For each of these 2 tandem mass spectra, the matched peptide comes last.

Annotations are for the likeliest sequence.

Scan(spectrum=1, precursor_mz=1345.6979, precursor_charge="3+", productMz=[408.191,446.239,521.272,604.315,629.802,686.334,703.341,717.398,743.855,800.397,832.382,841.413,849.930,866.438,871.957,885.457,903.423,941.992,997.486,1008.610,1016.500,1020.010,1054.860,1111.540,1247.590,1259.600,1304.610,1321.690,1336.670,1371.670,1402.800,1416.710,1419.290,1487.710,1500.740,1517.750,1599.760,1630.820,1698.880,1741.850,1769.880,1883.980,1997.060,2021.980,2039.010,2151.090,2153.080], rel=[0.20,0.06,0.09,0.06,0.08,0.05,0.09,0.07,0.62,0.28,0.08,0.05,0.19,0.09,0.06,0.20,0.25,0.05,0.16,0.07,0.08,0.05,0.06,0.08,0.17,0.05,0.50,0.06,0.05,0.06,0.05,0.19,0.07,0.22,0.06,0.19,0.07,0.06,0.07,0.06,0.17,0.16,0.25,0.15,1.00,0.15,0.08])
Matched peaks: 743.855 -> b12++, 800.397 -> b13++, 903.423 -> y8, 408.191 -> int. PYF, 885.457 -> b15++, 849.930 -> b14++, 1416.710 -> y13, 1517.750 -> y14, 1769.880 -> b15, 997.486 -> b8, 2151.090 -> y19, 521.272 -> int. IPYF, 703.341 -> y6, 866.438 -> b7, 629.802 -> b10++, 832.382 -> y7, 1016.500 -> y9, 1111.540 -> b9, 1599.760 -> b13, 1698.880 -> b14, 446.239 -> y4, 1371.670 -> b11, 1500.740 -> y14-NH3, 1630.820 -> y15, 686.334 -> b11++, 841.413 -> b14-NH3++, 941.992 -> b16++
Suggested sequence: TDFFKNIMNFIDIVAIIPYFITLGTEIAEQEGNQK selected as M+2
Match probability: 99%
Alternatives: none close

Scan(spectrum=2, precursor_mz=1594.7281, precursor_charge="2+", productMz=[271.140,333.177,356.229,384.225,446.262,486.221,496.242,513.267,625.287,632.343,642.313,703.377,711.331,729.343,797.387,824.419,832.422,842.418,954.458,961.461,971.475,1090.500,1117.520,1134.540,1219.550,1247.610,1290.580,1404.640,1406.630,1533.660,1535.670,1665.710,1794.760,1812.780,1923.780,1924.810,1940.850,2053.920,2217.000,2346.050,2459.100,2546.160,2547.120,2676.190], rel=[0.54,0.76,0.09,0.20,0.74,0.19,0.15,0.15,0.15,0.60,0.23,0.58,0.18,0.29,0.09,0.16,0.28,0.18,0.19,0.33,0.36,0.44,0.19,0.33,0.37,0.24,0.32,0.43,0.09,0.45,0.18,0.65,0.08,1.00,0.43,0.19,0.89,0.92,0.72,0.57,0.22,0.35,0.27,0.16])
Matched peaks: 1812.780 -> y15, 2053.920 -> y17, 1940.850 -> y16, 333.177 -> y3, 446.262 -> y4, 2217.000 -> y18, 1665.710 -> y14, 632.343 -> y5, 703.377 -> y6, 2346.050 -> y19, 271.140 -> b3, 1090.500 -> y9, 1923.780 -> y16-NH3, 1219.550 -> y10, 971.475 -> b9, 2546.160 -> y21, 961.461 -> y8, 1134.540 -> b10, 1290.580 -> y11, 729.343 -> b7, 832.422 -> y7, 1247.610 -> b11, 642.313 -> b6, 2459.100 -> y20, 384.225 -> b4, 486.221 -> int. NLEE, 954.458 -> b9-NH3, 1117.520 -> b10-NH3, 711.331 -> b7-H2O, 842.418 -> b8, 824.419 -> b8-H2O, 496.242 -> b5-NH3, 513.267 -> b5, 625.287 -> b6-NH3, 356.229 -> a4, 1794.760 -> y15-H2O
Suggested sequence: GVNLEESLEYLQFMEN[Deamidated]AEEEEAWLGEK selected as M+1
Match probability: 85%
Alternatives: something unlisted - 15%

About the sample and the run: In terms of species, the sample is from Mus musculus. Proteins were subjected to digestion with trypsin. Data acquired on Q Exactive.